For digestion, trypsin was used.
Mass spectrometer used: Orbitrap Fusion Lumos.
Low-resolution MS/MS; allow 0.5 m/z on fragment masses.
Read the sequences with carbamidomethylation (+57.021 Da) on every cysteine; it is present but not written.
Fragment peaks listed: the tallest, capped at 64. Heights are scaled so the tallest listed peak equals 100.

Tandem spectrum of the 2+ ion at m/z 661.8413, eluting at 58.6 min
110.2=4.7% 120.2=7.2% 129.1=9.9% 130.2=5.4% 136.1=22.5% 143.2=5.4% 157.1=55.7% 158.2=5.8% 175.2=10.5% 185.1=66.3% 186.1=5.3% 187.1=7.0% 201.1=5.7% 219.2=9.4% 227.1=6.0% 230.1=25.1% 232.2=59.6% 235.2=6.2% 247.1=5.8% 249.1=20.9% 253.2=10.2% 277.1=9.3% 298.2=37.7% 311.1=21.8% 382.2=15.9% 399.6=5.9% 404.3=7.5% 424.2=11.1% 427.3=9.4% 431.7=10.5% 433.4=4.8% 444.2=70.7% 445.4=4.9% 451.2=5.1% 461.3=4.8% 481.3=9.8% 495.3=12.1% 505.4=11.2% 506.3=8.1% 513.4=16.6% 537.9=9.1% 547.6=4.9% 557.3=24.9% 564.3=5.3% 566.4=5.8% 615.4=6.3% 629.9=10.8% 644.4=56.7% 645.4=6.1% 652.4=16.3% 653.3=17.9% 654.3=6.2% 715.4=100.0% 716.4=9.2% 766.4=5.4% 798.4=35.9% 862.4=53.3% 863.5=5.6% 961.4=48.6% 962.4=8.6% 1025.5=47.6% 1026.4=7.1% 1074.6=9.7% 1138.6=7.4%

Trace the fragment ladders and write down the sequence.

The precursor's neutral mass is 1321.668 Da, given m/z 661.8413 and charge 2+.

y ladder from the C-terminus, baseline water + proton = 19.018:
y1 175.2: +156.2 = R
y2 232.2: +57.0 = G
y4 444.2: +212.0 = a gap, perhaps D + P, or L/I + V
y5 557.3: +113.1 = L/I
y6 644.4: +87.1 = S
y7 715.4: +71.0 = A
y8 862.4: +147.0 = perhaps F, or M(+15.99)
y9 1025.5: +163.1 = Y
y10 1138.6: +113.1 = L/I
Remainder from the last y ion to MH+: 184.1 = a gap, perhaps A + L/I, or P + S

For the b series, read from the N-terminus and start from a proton (1.007):
b2 185.1: +184.1 = a gap, perhaps A + L/I, or P + S
b3 298.2: +113.1 = L/I
b4 461.3: +163.1 = Y
b 766.4: +305.1 = an unassigned stretch

Partial sequence: <184.1>LY<147.0>ASL<212.0>GR. L = Leu or Ile.

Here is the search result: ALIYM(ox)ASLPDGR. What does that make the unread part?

The gap of 184.1 is AL, calculated 184.121.
The gap of 147.0 is M(ox), calculated 147.035.
The gap of 212.0 is PD, calculated 212.080.
Peptide mass: 1321.670 Da (calculated).

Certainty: 99%
Interpreted peaks: 175.2 y1, 232.2 y2, 444.2 y4, 557.3 y5, 644.4 y6, 715.4 y7, 862.4 y8, 431.7 y8^2+, 1025.5 y9, 513.4 y9^2+, 1138.6 y10, 185.1 b2, 298.2 b3, 461.3 b4, 766.4 b7, 427.3 y4-NH3, 157.1 a2, 433.4 a4, 136.1 imm(Y), 445.4 y4 iso1, 645.4 y6 iso1, 716.4 y7 iso1, 863.5 y8 iso1, 1026.4 y9 iso1